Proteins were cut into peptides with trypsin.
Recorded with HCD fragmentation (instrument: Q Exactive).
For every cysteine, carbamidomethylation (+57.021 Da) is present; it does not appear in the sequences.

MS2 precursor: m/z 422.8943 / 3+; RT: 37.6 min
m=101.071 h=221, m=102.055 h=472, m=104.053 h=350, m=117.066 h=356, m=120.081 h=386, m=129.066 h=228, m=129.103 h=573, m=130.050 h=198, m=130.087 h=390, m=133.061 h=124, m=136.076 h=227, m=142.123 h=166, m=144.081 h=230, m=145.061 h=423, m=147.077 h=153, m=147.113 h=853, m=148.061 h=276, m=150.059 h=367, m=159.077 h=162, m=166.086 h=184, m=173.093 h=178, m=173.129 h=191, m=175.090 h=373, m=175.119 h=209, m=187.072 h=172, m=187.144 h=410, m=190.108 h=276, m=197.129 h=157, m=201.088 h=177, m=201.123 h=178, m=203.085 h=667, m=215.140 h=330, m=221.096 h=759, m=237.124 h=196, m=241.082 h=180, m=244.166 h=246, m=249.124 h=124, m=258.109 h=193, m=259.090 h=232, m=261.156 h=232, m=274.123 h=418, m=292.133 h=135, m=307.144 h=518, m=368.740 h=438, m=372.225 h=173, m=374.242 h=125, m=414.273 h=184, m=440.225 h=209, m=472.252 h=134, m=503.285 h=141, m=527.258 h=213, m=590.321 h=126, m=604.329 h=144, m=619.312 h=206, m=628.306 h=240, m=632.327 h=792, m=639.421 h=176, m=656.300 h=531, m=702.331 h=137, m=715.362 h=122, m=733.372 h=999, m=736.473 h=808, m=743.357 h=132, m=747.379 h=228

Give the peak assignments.
147.113 y1 +K | 414.273 y4 +PAV | 639.421 y6 +PK | 736.473 y7 +P | 368.740 y7 2+ | 590.321 y12 2+ | 145.061 b2 +SG | 129.103 y1-H2O | 130.087 y1-NH3 | 117.066 a2 | 102.055 imm. E

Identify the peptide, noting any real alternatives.
  SGGAEEPPKPAVK 99%

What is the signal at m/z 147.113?
That peak, m/z 147.113, is y1: the last residue (K), charge 1+.

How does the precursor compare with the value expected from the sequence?
Compared with the calculated m/z (422.8945), the error amounts to -0.4 ppm.

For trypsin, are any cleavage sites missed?
None present.

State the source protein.
Nei like DNA glycosylase 1 (NEIL1, A0A8V0ZC51, Gallus gallus), residues 346 to 358; number of other genes with the same peptide: 1.